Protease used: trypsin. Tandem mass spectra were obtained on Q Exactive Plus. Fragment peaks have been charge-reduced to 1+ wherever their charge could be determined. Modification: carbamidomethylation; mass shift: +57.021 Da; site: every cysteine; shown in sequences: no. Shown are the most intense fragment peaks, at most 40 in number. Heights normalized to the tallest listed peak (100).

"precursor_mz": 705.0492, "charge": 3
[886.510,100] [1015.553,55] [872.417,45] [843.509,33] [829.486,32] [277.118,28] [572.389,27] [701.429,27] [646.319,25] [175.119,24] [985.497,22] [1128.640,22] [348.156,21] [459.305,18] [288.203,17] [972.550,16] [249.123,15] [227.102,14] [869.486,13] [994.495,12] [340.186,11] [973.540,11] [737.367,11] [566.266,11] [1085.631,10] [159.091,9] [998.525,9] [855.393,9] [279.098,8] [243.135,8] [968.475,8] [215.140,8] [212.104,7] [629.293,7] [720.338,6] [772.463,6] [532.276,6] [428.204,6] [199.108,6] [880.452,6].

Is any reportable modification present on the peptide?
Yes, this peptide has carbamylation on K17.

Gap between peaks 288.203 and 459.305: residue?
Gap 171.102: lysine (K) with carbamylation, residue mass 171.101.

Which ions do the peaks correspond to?
- y1 +R, 175.119
- y2 +I, 288.203
- y3 +K[Carbamyl], 459.305
- y4 +L, 572.389
- y5 +E, 701.429
- y6 +A, 772.463
- y7 +G, 829.486
- y8 +G, 886.510
- y9 +E, 1015.553
- y10 +L, 1128.640
- b2 +FE, 277.118
- b3 +A, 348.156
- b5 +LA, 532.276
- b6 +N, 646.319
- b8 +PE, 872.417
- b9 +L, 985.497
- y8-NH3, 869.486
- y9-NH3, 998.525
- b6-NH3, 629.293
- b8-NH3, 855.393
- b9-NH3, 968.475
- a2, 249.123
- int(PE-CO), 199.108
- int(NP), 212.104
- int(EL-CO), 215.140
- int(PE), 227.102
- int(EL), 243.135
- int(PEL), 340.186

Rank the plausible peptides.
FEALANPELLEGGAELK[Carbamyl]IR 90%

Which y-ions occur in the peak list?
y1, y2, y3, y4, y5, y6, y7, y8, y9 and y10.

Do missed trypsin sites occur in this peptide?
It has none.

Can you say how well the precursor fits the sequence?
We calculate m/z 705.0478, so the error is +2.0 ppm.